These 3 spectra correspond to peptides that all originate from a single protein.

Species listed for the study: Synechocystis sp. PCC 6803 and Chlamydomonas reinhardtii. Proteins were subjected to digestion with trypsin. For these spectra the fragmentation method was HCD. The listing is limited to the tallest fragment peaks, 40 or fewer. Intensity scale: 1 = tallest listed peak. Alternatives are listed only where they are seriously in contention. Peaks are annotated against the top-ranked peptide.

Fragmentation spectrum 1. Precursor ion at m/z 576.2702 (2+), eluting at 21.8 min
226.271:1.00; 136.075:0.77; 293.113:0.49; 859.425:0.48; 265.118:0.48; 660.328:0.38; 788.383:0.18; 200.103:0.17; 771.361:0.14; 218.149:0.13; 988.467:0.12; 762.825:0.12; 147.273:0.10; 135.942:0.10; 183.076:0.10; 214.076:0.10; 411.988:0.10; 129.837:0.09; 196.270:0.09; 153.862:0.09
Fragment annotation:
y2 +AK	218.149
y6	660.328
y7 +Q	788.383
y8 +A	859.425
y9 +E	988.467
b2 +YE	293.113
y7-NH3	771.361
a2	265.118
AQ internal	200.103
imm(Y)	136.075
Peptide: YEAQAQQDAK
ID confidence: almost certain, 99%

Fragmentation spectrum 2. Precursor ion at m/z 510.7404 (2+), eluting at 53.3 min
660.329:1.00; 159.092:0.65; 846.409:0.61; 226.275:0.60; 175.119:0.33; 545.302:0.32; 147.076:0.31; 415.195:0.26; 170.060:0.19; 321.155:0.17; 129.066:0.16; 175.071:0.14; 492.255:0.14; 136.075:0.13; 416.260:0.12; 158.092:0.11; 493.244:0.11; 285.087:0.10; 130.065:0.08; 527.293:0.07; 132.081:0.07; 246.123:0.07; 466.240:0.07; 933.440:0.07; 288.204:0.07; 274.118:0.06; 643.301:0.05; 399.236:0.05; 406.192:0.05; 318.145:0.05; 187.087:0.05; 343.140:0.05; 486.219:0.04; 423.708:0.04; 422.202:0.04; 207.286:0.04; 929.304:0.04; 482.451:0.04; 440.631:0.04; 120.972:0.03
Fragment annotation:
y1 +R	175.119
y2 +L	288.204
y3 +Q	416.260
y4 +E	545.302
y5 +D	660.329
y6 +W	846.409
y6^2	423.708
y7 +S	933.440
b2 +SS	175.071
y1-NH3	158.092
y3-NH3	399.236
y4-H2O	527.293
y5-NH3	643.301
y6-NH3^2	415.195
b3-H2O	343.140
a2	147.076
SW-CO internal	246.123
SW internal	274.118
DEQL internal	486.219
imm(W)	159.092
Peptide: SSWDEQLR
ID confidence: almost certain, 99%

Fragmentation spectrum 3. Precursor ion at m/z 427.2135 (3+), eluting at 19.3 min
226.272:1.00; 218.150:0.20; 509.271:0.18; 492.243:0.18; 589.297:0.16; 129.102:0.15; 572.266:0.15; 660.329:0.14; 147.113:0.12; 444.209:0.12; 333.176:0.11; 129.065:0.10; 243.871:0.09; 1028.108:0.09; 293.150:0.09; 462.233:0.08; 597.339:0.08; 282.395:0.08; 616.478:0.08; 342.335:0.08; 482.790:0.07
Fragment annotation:
y1 +K	147.113
y2 +A	218.150
y3 +D	333.176
y5 +QQ	589.297
y6 +A	660.329
b4	492.243
y1-H2O	129.102
y4-NH3	444.209
y5-NH3	572.266
Peptide: KYEAQAQQDAK
ID confidence: almost certain, 99%

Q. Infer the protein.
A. Uncharacterized protein (CHLRE_03g165950v5, A8IFD3, Chlamydomonas reinhardtii).

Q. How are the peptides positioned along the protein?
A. KYEAQAQQDAK (537-547), YEAQAQQDAK (538-547), SSWDEQLR (565-572).

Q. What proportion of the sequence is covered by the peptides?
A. A total of 19 of 652 residues (3%).